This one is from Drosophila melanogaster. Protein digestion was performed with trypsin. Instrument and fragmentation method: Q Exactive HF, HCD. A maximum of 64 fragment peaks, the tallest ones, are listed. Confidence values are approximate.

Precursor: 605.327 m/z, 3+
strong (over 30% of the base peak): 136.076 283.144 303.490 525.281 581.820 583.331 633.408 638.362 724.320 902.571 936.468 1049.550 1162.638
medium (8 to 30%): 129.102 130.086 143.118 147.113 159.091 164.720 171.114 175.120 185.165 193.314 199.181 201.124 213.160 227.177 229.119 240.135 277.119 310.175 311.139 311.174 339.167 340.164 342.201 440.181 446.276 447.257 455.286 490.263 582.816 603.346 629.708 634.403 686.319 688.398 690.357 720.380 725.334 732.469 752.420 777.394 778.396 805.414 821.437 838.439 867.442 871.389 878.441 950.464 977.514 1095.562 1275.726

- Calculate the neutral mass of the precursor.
  M = (m/z − 1.00728) × 3 = 1812.959 Da.

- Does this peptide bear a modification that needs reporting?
  No, none to report.

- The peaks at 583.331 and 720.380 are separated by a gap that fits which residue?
  It works out to 137.049, which fits histidine (H) (residue mass 137.059).

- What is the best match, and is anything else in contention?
  YFEVILIDTHHSAIR
Chance of being right: 0.99
Alternative assignments: none

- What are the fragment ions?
  175.120 -> y1; 446.276 -> y4; 583.331 -> y5; 720.380 -> y6; 821.437 -> y7; 936.468 -> y8; 1049.550 -> y9; 525.281 -> y9^2; 1162.638 -> y10; 581.820 -> y10^2; 1275.726 -> y11; 638.362 -> y11^2; 752.420 -> y13^2; 311.139 -> b2; 440.181 -> b3; 283.144 -> a2; 185.165 -> int VI-28; 199.181 -> int IL-28; 201.124 -> int EV-28; 213.160 -> int VI; 227.177 -> int IL; 229.119 -> int EV; 277.119 -> int FE; 342.201 -> int EVI; 455.286 -> int EVIL; 136.076 -> immonium Y

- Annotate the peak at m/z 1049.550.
  The signal at m/z 1049.550 corresponds to y9, namely the last 9 residues (IDTHHSAIR), charge 1+.